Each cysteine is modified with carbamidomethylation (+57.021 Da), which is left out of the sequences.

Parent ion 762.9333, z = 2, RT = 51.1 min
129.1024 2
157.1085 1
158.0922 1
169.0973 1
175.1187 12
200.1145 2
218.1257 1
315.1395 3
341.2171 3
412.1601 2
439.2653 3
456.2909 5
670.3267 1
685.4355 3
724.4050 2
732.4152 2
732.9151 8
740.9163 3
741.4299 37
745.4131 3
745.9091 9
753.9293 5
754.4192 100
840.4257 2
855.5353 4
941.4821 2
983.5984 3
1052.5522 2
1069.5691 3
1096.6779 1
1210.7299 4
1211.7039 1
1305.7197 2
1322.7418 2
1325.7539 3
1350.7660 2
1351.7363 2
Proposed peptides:
- (carb)-RDNIQGITKPAIR (prob. 99%)
PTMs: carbamylation on the N-terminus
Elemental formula: C64H113N23O20
Calculated mass: 1523.8532 Da
Cleavages seen: 9 of 12
Organism: Homo sapiens
Order not fixed by the main ion series: G6-I7, P10-I12
Assignments:
m/z 175.1187: y1
m/z 456.2909: y4
m/z 685.4355: y6
m/z 855.5353: y8
m/z 983.5984: y9
m/z 1096.6779: y10
m/z 1210.7299: y11
m/z 1325.7539: y12
m/z 200.1145: b1
m/z 315.1395: b2
m/z 670.3267: b5
m/z 840.4257: b7
m/z 941.4821: b8
m/z 1069.5691: b9
m/z 1350.7660: b12
m/z 157.1085: y1-H2O
m/z 158.0922: y1-NH3
m/z 439.2653: y4-NH3
m/z 412.1601: b3-NH3
m/z 1052.5522: b9-NH3
m/z 753.9293: parent-H2O++
m/z 754.4192: parent-NH3++
m/z 169.0973: int(PA)

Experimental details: Biological source: Homo sapiens. Sample details: material: saphenous vein tissue; clinical group: normal saphenous vein; extract: 4 M guanidine hydrochloride extract. The data were collected using HCD fragmentation.